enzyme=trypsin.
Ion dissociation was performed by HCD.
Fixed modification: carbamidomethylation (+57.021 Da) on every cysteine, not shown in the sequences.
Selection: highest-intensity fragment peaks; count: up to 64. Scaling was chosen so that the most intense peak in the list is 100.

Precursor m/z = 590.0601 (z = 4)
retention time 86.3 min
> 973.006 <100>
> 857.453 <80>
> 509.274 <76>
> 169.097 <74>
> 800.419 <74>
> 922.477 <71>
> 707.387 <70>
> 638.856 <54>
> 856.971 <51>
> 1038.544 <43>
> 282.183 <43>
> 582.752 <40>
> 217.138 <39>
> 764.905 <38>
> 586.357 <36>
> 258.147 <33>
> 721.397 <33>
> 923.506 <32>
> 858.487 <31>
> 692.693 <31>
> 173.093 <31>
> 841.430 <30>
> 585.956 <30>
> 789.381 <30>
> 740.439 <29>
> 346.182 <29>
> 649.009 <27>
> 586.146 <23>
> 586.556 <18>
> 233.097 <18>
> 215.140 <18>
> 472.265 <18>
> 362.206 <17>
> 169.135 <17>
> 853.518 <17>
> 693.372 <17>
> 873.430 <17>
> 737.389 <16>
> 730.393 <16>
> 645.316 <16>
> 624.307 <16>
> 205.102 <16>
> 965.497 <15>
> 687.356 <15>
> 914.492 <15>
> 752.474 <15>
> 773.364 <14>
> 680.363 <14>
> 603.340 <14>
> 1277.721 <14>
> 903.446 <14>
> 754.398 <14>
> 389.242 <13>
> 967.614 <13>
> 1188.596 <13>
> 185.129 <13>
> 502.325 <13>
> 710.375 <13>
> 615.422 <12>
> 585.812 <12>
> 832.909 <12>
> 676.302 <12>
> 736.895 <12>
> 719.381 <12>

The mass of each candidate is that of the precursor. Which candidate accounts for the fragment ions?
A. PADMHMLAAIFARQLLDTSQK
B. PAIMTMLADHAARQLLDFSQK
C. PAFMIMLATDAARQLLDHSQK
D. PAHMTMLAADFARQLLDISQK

The peptide is PAIMTMLADHAARQLLDFSQK (B).

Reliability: confident, 99%
Annotated peaks:
- 973.006: y17++
- 509.274: y4
- 169.097: b2
- 800.419: y14++
- 922.477: y16++
- 707.387: y12++
- 638.856: y11++
- 856.971: y15++
- 1038.544: y18++
- 282.183: b3
- 764.905: y13++
- 258.147: y2-NH3
- 692.693: y18+++
- 173.093: y3-NH3++
- 346.182: internal IMT
- 649.009: y17+++
- 233.097: internal MT
- 362.206: y3
- 737.389: y6
- 730.393: y19+++
- 645.316: b6
- 624.307: y5
- 205.102: internal MT-CO
- 603.340: y10++
- 754.398: b14++
- 185.129: internal AI
- 585.812: precursor-NH3++++
- 719.381: y6-H2O